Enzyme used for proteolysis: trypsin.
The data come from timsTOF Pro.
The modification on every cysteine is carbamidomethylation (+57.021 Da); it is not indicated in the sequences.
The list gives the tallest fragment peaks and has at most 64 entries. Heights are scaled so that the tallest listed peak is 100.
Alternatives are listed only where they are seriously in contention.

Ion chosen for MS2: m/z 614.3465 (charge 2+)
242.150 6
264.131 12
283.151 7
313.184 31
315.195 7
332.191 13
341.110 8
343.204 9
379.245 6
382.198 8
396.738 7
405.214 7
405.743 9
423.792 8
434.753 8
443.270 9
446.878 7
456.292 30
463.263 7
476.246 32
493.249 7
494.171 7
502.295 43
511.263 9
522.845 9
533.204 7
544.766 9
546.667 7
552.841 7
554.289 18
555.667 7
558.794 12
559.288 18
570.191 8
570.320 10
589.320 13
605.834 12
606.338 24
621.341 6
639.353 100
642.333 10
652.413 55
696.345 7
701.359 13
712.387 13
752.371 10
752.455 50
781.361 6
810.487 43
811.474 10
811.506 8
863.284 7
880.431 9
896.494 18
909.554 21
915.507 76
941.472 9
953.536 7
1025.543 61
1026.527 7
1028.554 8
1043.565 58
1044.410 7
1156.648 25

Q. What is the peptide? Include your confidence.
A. ALQYIHGIGQK (almost certain, 99%)

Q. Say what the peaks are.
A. 332.191 -> y3 | 502.295 -> y5 | 639.353 -> y6 | 752.455 -> y7 | 915.507 -> y8 | 1043.565 -> y9 | 1156.648 -> y10 | 313.184 -> b3 | 476.246 -> b4 | 896.494 -> b8 | 953.536 -> b9 | 1026.527 -> y9-NH3 | 570.320 -> y10-NH3^2+ | 605.834 -> p-NH3^2+ | 242.150 -> int LQ | 405.214 -> int LQY

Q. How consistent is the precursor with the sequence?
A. Expected m/z 614.3459; deviation +1.1 ppm.